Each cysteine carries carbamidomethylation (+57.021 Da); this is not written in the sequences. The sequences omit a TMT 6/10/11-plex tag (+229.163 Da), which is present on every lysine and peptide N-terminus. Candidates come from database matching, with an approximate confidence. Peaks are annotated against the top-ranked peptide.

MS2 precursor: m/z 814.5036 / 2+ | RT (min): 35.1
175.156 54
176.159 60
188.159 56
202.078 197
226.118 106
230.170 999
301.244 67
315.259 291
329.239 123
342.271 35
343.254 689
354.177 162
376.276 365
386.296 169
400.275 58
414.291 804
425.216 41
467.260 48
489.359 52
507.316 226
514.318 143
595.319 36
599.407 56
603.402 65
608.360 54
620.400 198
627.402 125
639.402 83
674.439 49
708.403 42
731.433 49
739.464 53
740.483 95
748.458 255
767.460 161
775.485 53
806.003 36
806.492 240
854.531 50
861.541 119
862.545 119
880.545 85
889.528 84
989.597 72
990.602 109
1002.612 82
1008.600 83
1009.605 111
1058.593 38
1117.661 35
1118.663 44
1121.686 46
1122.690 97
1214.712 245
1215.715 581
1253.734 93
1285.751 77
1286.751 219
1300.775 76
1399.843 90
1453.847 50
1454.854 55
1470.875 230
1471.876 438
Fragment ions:
| m/z | ion |
|---|---|
| 376.276 | y(1) +K |
| 507.316 | y(2) +M |
| 620.400 | y(3) +L |
| 748.458 | y(4) +Q |
| 861.541 | y(5) +I |
| 989.597 | y(6) +Q |
| 1117.661 | y(7) +Q |
| 1214.712 | y(8) +P |
| 1285.751 | y(9) +A |
| 343.254 | b(1) +L |
| 414.291 | b(2) +A |
| 639.402 | b(4) +PQ |
| 767.460 | b(5) +Q |
| 880.545 | b(6) +I |
| 1008.600 | b(7) +Q |
| 1121.686 | b(8) +L |
| 731.433 | y(4)-NH3 |
| 315.259 | a(1) |
| 386.296 | a(2) |
| 739.464 | a(5) |
| 226.118 | PQ internal |
| 354.177 | PQQ internal |
| 425.216 | APQQ internal |
| 467.260 | PQQI internal |
| 595.319 | PQQIQ internal |
| 708.403 | PQQIQL internal |
| 230.170 | cleaved tag |
| 862.545 | y(5) isotope |
| 1118.663 | y(7) isotope |
Candidates:
1) LAPQQIQLMK 0.99
PTMs: only the fixed ones | Chemical formula: C68[13C]8H132N16[15N]2O18S | Explained intensity: 59% | Bonds covered: 9 of 9 | Precursor neutral mass: 1626.993 Da

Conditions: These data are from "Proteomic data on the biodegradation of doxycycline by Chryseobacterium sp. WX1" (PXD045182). Species: Chryseobacterium sp. P567. Conditions of this sample: strain: WX1; material: cells; time: 24 h; medium: doxycycline degradation medium. Peptides were produced with trypsin as the protease. Fragmentation: HCD; instrument: Orbitrap Exploris 480.